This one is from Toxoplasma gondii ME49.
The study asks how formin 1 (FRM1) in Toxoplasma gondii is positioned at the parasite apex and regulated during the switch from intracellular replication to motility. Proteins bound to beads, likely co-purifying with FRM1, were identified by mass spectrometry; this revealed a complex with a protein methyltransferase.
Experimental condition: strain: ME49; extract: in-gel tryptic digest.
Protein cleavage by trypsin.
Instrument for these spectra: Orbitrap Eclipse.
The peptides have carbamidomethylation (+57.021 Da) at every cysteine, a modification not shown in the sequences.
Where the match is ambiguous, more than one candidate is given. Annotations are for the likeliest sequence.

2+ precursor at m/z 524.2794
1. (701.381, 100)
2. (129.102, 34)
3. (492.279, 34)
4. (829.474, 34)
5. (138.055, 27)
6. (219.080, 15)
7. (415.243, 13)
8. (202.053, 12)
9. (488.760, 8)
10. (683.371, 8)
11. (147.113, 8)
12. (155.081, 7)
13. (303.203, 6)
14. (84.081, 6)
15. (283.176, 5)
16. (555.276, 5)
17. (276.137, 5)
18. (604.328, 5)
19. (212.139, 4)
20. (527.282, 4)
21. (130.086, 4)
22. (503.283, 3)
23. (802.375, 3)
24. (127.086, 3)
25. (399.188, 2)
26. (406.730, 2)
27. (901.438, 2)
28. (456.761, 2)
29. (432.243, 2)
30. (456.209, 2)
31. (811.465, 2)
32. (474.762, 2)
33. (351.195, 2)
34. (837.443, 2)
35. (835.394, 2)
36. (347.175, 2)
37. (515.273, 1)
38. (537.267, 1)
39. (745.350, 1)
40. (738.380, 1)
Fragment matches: 147.113 y1; 303.203 y3; 432.243 y4; 503.283 y5; 604.328 y6; 701.381 y7; 351.195 y7++; 829.474 y8; 415.243 y8++; 488.760 y9++; 219.080 b2; 347.175 b3; 745.350 b7; 802.375 b8; 901.438 b9; 129.102 y1-H2O; 130.086 y1-NH3; 683.371 y7-H2O; 811.465 y8-H2O; 406.730 y8-NH3++; 456.761 y9-CH4SO++; 155.081 b2-CH4SO; 283.176 b3-CH4SO; 738.380 b8-CH4SO; 837.443 b9-CH4SO; 492.279 p-CH4SO++; 515.273 p-H2O++; 276.137 internal M(ox)K; 399.188 internal PTAE; 456.209 internal PTAEG; 555.276 internal PTAEGV; 84.081 K-NH3 immonium
Peptide: AM(ox)KPTAEGVK
Chance of being right: 0.99
Modified residues: oxidation on M2
Monoisotopic mass: 1046.5430 Da
Explained intensity: 86%
Backbone bonds with an ion: 9 of 9
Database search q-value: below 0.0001
Source protein: Alkyl hydroperoxide reductase/ Thiol specific antioxidant/ Mal allergen, putative (TGME49_217890, A0A125YNG8)
Location: 181-190
Residues whose order the peaks leave open: none